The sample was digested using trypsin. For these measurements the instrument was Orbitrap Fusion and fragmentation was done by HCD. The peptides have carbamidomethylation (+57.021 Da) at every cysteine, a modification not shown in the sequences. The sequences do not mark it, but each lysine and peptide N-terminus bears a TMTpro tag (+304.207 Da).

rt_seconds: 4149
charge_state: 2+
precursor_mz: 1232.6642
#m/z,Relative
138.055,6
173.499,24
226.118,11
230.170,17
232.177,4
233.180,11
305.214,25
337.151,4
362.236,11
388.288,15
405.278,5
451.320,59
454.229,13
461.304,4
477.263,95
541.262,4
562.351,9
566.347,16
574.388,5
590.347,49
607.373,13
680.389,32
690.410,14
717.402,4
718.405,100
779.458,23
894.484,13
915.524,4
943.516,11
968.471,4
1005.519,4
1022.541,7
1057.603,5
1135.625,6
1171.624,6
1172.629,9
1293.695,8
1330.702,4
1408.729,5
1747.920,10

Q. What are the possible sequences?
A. GDIQPQLDSALQDVNDK (confidence 99%)

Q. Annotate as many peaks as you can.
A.
m/z 451.320: y1
m/z 566.347: y2
m/z 680.389: y3
m/z 779.458: y4
m/z 894.484: y5
m/z 1022.541: y6
m/z 1135.625: y7
m/z 1293.695: y9
m/z 1408.729: y10
m/z 362.236: b1
m/z 477.263: b2
m/z 590.347: b3
m/z 718.405: b4
m/z 943.516: b6
m/z 1171.624: b8
m/z 1005.519: y6-NH3
m/z 562.351: a3
m/z 690.410: a4
m/z 915.524: a6
m/z 226.118: int(QP)
m/z 454.229: int(DIQP)
m/z 541.262: int(PQLDS)
m/z 305.214: whole tag
m/z 1172.629: b8 iso1

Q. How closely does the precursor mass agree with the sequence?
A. The theoretical m/z is 1232.6624, which gives an error of +1.5 ppm.

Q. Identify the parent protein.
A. MTSS I-BAR domain containing 1 (Mtss1, A0ABK0LKU5), residues 187 to 203 (shared; other genes: 1).

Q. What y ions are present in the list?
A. y1, y2, y3, y4, y5, y6, y7, y9 and y10.

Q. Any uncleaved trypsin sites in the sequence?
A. Count: 0.